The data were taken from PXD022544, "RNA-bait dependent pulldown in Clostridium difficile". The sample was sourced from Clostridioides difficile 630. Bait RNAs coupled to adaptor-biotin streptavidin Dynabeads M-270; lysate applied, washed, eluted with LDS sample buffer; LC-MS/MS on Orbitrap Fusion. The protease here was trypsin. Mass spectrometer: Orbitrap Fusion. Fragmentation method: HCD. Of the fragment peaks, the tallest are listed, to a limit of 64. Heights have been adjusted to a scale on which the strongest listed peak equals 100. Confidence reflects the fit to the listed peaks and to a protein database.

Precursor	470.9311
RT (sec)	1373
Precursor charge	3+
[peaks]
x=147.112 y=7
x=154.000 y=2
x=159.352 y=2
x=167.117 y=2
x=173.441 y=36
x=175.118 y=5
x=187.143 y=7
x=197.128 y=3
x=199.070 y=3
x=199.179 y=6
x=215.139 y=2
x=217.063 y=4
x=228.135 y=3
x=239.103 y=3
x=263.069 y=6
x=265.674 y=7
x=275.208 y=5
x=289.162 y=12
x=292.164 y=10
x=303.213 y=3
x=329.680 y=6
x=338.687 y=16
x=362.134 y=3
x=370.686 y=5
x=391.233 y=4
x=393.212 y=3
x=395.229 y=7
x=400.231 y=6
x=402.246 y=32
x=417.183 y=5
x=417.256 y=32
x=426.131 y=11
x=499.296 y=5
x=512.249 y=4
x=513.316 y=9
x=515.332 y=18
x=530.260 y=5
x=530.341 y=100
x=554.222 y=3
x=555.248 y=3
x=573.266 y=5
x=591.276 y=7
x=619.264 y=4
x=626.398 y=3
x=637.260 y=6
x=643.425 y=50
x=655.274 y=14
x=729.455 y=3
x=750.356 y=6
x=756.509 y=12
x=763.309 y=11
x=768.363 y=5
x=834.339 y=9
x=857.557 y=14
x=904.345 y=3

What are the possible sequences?
M[Oxidation]DYKTIILNRK
Est. probability: 99%

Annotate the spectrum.
y(1)+ (147.112) | internal TI-CO (187.143) | internal TI-H2O (197.128) | b(2)-CH4SO+ (199.070) | internal TI (215.139) | internal LN (228.135) | b(2)+ (263.069) | y(4)++ (265.674) | internal YK (292.164) | y(2)+ (303.213) | b(3)-CH4SO+ (362.134) | internal YKT (393.212) | y(3)-NH3+ (400.231) | y(3)+ (417.256) | b(3)+ (426.131) | y(4)-NH3+ (513.316) | y(4)+ (530.341) | b(4)+ (554.222) | b(5)-CH4SO+ (591.276) | y(5)-NH3+ (626.398) | b(5)-H2O+ (637.260) | y(5)+ (643.425) | b(5)+ (655.274) | b(6)-H2O+ (750.356) | y(6)+ (756.509) | b(6)+ (768.363) | y(7)+ (857.557)

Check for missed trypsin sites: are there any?
It contains 2, located after K4 and R10.